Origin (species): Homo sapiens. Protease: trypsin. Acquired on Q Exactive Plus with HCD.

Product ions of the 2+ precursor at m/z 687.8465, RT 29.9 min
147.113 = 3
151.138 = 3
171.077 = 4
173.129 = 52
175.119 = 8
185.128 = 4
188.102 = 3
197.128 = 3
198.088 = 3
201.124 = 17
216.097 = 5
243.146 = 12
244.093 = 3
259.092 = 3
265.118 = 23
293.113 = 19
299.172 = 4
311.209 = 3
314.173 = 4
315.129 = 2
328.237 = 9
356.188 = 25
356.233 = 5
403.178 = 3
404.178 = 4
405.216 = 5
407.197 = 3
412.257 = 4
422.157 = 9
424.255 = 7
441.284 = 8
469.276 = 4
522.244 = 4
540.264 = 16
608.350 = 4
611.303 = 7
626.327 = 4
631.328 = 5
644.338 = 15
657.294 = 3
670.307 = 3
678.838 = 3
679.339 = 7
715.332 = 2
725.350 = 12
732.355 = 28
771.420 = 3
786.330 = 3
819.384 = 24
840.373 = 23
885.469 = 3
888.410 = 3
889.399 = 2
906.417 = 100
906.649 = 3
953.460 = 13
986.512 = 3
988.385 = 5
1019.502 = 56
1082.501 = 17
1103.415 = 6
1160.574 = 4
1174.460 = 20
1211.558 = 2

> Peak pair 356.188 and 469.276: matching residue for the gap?
With a residue mass of 113.084, leucine or isoleucine (L/I) matches the gap of 113.088.

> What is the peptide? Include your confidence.
[Acetyl]-AK[GG]ISSPTETER
How sure: 99%

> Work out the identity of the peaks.
906.417 is y8; 1019.502 is y9; 732.355 is y6; 356.188 is b2; 819.384 is y7; 953.460 is b8-NH3; 175.119 is y1; 441.284 is a3; 679.339 is p-NH3^2+; 631.328 is y10^2+; 405.216 is y3; 469.276 is b3; 678.838 is p-H2O^2+; 888.410 is y8-H2O; 889.399 is y8-NH3; 715.332 is y6-NH3
Likely interfering peptide: TVADSDESYMEK (2+, m/z 687.79): 147.113 is y1; 201.124 is b2; 407.197 is y3; 657.294 is y5; 786.330 is y6; 1103.415 is y9; 1174.460 is y10